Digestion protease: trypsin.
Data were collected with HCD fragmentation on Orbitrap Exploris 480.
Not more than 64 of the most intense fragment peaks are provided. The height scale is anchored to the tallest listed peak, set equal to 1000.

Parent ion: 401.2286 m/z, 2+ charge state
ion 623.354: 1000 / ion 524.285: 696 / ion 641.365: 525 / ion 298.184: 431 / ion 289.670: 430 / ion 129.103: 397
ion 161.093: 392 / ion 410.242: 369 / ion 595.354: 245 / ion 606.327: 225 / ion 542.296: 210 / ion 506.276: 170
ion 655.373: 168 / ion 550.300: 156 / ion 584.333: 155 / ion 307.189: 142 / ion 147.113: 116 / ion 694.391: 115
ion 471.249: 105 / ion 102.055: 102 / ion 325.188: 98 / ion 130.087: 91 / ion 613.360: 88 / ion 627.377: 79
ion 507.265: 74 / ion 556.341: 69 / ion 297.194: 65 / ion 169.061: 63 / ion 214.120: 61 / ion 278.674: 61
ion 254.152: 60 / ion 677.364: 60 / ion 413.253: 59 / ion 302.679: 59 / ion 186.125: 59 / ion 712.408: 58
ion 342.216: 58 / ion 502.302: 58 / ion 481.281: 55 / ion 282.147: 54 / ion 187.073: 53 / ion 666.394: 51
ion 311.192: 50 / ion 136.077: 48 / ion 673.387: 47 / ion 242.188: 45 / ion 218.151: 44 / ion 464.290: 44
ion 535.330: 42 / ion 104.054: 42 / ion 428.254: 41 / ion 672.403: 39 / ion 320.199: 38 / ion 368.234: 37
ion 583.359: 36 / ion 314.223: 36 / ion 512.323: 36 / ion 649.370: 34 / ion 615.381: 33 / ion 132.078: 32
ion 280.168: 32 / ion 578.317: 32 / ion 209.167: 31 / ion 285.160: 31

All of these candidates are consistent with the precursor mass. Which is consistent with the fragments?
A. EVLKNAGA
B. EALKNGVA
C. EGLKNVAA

C
The b and y ion matches total 4 for A, 2 for B and 9 for C.

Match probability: 99%
Peaks accounted for:
161.09  y_2
502.30  y_5
615.38  y_6
672.40  y_7
187.07  b_2
428.25  b_4
542.30  b_5
641.37  b_6
712.41  b_7
655.37  y_7-17
169.06  b_2-18
282.15  b_3-18
410.24  b_4-18
524.29  b_5-18
623.35  b_6-18
694.39  b_7-18
102.06  a_1
186.13  int(NV-28)
214.12  int(NV)
242.19  int(LK)
342.22  int(KNV)
413.25  int(GLKN)